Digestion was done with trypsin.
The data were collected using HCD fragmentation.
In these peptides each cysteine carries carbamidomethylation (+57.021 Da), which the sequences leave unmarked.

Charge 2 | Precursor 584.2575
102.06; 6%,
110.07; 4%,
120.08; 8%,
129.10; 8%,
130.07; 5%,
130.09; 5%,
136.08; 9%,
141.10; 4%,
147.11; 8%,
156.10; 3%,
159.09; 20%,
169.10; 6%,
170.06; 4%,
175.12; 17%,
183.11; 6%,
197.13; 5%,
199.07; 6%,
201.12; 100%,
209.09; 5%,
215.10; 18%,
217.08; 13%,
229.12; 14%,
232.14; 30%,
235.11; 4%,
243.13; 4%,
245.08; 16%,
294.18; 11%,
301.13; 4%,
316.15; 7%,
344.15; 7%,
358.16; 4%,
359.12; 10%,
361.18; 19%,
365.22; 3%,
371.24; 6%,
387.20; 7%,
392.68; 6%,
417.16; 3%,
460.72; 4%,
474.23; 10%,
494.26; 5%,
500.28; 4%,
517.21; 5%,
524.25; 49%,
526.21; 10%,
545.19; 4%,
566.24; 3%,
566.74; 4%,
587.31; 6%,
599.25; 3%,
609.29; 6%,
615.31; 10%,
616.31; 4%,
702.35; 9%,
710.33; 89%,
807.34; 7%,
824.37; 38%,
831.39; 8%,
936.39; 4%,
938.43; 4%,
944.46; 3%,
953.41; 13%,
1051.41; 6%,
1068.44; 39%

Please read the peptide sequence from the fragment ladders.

The neutral mass is 1166.500 Da for the 2+ precursor at m/z 584.2575.

The y-ion series, read from the C-terminus, with a start of 19.018 (water plus a proton):
y1 175.12: +156.10 = R
y2 232.14: +57.02 = G
y3 361.18: +129.04 = E
y4 524.25: +163.07 = Y
y5 710.33: +186.08 = W
y6 824.37: +114.04 = N
y7 953.41: +129.04 = E
y8 1068.44: +115.03 = tentatively D
From the last y ion to the intact peptide (MH+): 99.07 = V

Here is the b series, read from the N-terminus and starting from a proton (1.007):
b2 215.10: +214.09 = a gap that fits D + V (order open)
b3 344.15: +129.05 = E

Result: V{115.03}ENWYEGR, incomplete where a mass is shown.

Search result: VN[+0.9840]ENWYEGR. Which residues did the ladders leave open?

Gap 115.03 -> N[+0.9840] (115.027)
Whole peptide: calculated 1166.499 Da, measured 1166.500.

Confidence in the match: high, 99%
Peak identities:
175.12 → y1
232.14 → y2
361.18 → y3
524.25 → y4
710.33 → y5
824.37 → y6
953.41 → y7
1068.44 → y8
215.10 → b2
344.15 → b3
1051.41 → y8-17
526.21 → y8-17^2
316.15 → a3
217.08 → int N[+0.9840]E-28
245.08 → int N[+0.9840]E
301.13 → int NW
359.12 → int N[+0.9840]EN
102.06 → E immonium
136.08 → Y immonium
159.09 → W immonium